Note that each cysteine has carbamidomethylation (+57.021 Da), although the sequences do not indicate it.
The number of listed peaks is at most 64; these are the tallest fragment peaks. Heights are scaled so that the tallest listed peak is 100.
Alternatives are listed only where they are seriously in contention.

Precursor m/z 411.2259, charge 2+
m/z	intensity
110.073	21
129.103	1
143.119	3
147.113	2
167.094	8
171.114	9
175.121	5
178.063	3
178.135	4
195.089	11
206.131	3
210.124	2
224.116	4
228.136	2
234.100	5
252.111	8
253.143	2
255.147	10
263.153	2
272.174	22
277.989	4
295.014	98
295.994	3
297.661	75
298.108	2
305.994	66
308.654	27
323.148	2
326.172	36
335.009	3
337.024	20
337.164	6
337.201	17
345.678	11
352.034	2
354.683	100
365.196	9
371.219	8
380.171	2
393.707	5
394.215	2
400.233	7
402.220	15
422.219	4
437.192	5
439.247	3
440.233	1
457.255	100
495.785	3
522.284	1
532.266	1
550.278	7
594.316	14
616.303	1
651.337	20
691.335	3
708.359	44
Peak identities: 110.073 is immonium H, 143.119 is a2, 167.094 is int GH-28, 171.114 is b2, 175.121 is y1, 195.089 is int GH, 210.124 is b3-18, 228.136 is b3, 252.111 is int GGH, 255.147 is y2-17, 272.174 is y2, 297.661 is y5(2+), 323.148 is int HGQ, 326.172 is y6(2+), 337.201 is a4, 354.683 is y7(2+), 365.196 is b4, 380.171 is int GHGQ, 400.233 is y3, 402.220 is p-18(2+), 422.219 is b5, 439.247 is y4-18, 440.233 is y4-17, 457.255 is y4, 522.284 is a6, 532.266 is b6-18, 550.278 is b6, 594.316 is y5, 651.337 is y6, 691.335 is y7-17, 708.359 is y7
Putative IDs:
  LGGHGQPR - 0.99
Chemical formula: C34H56N14O10 | Monoisotopic mass: 820.4304 Da | Precursor mass error: +8.3 ppm | Cleavages seen: 7 of 7 | From protein: Group 10 secretory phospholipase A2 (PLA2G10, O15496) | Organism: Homo sapiens | Order not shown by the fragments: none

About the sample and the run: The sample was prepared from Homo sapiens. Method used for fragmentation: HCD.